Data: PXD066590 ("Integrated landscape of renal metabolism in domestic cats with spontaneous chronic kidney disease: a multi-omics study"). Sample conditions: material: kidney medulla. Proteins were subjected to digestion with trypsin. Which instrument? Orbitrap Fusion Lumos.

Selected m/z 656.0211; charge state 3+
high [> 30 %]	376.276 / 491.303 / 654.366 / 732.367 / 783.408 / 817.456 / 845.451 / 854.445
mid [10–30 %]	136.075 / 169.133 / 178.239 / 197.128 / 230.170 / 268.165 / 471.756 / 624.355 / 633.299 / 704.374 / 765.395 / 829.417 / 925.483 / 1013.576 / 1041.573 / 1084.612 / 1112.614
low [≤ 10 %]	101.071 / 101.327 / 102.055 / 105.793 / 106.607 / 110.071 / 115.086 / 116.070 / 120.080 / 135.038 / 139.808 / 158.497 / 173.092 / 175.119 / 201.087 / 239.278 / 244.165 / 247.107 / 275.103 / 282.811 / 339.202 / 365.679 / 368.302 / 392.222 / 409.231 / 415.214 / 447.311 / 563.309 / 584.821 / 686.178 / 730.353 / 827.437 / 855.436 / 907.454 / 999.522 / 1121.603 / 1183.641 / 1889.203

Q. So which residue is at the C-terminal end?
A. Lysine, i.e. K.

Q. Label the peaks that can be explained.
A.
- y1, 376.276
- y2, 491.303
- y3, 654.366
- y4, 783.408
- y5, 854.445
- y6, 925.483
- y8, 1121.603
- b5, 633.299
- b6, 732.367
- b7, 845.451
- b8++, 471.756
- b9, 1041.573
- b10, 1112.614
- b11, 1183.641
- y4-H2O, 765.395
- b7-H2O, 827.437
- a6, 704.374
- a7, 817.456
- a9, 1013.576
- a10, 1084.612
- int PV-CO, 169.133
- int AE-CO, 173.092
- int PV, 197.128
- int AE, 201.087
- int PVA, 268.165
- int PVAA, 339.202
- imm E, 102.055
- imm F, 120.080
- imm Y, 136.075
- cleaved tag, 230.170

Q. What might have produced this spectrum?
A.
- FAREEVIPVAAEYDK[TMT6plex] (prob. 0.99)

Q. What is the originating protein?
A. Medium-chain specific acyl-CoA dehydrogenase, mitochondrial (ALDH1A3, A0ABI7Y1A1), residues 115 to 129.

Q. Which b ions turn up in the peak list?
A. b5, b6, b7, b8, b9, b10 and b11.

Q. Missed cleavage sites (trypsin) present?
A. 1, on the C-terminal side of R3.